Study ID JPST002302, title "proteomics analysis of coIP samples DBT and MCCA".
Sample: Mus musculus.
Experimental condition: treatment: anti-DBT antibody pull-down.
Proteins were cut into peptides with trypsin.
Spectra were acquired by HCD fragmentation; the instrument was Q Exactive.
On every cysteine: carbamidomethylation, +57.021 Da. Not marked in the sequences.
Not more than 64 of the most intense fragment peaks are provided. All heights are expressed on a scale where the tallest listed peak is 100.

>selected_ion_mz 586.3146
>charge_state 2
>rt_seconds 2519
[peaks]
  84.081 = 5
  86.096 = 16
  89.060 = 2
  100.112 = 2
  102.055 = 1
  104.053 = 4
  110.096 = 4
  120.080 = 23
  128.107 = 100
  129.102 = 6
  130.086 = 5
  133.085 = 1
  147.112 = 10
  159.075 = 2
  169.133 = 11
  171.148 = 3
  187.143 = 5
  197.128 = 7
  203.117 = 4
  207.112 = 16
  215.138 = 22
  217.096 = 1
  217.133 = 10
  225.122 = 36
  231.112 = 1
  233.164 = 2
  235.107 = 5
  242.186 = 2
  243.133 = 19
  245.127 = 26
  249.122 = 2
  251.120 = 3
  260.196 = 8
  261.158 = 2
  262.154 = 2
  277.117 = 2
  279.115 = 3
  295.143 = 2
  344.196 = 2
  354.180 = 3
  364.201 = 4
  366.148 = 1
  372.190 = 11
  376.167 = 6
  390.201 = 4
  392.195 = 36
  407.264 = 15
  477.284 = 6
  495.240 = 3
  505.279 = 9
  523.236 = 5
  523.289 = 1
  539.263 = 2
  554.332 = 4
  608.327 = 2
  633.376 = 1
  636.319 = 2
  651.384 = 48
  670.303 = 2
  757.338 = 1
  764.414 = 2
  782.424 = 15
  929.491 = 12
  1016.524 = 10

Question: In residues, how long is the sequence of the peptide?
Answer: Residue count: 9.

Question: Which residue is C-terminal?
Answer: Residue: lysine (K).

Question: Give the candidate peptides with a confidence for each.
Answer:
- [Acetyl]-LSFMPFFLK: 90%

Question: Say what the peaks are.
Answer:
- immonium K-NH3, 84.08
- immonium L/I, 86.10
- immonium M, 104.05
- immonium F, 120.08
- a1, 128.11
- y1-H2O, 129.10
- y1-NH3, 130.09
- y1, 147.11
- int(SF-CO), 207.11
- a2, 215.14
- int(SF-H2O), 217.10
- int(PF-CO), 217.13
- b2-H2O, 225.12
- int(FL-CO), 233.16
- int(SF), 235.11
- y2-H2O, 242.19
- b2, 243.13
- int(PF), 245.13
- int(FM-CO), 251.12
- y2, 260.20
- int(FL), 261.16
- int(FM), 279.12
- int(FF), 295.14
- int(SFM), 366.15
- b3-H2O, 372.19
- int(FMP), 376.17
- b3, 390.20
- int(PFF), 392.20
- y3, 407.26
- int(PFFL), 505.28
- int(FMPF), 523.24
- y4, 554.33
- y5, 651.38
- y6, 782.42
- y7, 929.49
- y8, 1016.52

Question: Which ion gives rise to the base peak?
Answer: mz=128.107; ion=a1; description=the first residue (L), charge 1+, minus CO

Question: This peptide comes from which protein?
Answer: Lipoamide acyltransferase component of branched-chain alpha-keto acid dehydrogenase complex, mitochondrial (Dbt, P53395), residues 305 to 313.

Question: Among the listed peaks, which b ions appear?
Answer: b2 and b3.